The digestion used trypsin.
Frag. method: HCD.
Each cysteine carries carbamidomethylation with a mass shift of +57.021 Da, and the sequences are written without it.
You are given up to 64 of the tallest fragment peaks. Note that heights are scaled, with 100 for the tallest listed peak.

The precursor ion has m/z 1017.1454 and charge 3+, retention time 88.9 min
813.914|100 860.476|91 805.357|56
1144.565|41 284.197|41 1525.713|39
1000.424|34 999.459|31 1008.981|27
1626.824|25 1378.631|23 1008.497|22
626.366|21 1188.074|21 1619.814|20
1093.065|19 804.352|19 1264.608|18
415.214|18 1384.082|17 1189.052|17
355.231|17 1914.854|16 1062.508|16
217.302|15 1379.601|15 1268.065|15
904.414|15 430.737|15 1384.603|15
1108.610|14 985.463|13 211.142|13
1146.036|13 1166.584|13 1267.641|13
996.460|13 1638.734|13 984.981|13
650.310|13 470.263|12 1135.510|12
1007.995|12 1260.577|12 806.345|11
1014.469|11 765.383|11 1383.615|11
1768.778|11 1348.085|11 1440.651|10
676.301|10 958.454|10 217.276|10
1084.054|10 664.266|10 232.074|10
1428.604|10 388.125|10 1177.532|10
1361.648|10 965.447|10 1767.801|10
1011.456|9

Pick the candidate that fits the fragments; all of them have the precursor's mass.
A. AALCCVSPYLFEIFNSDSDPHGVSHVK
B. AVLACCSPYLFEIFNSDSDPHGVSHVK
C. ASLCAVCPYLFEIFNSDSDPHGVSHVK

AVLACCSPYLFEIFNSDSDPHGVSHVK, labeled B. The matched b and y ions number 11 for A, 16 for B and 10 for C.

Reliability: 99%
Assigned peaks:
m/z 860.48: y8
m/z 1144.57: y20²⁺
m/z 284.20: b3
m/z 1525.71: y14
m/z 1378.63: y13
m/z 626.37: y6
m/z 1188.07: y21²⁺
m/z 1264.61: y12
m/z 355.23: b4
m/z 1268.07: y22²⁺
m/z 430.74: y8²⁺
m/z 470.26: y4
m/z 1135.51: b10
m/z 1383.62: y24²⁺
m/z 1768.78: b15-NH3
m/z 1348.09: y23²⁺
m/z 1767.80: y16
m/z 1011.46: precursor-NH3³⁺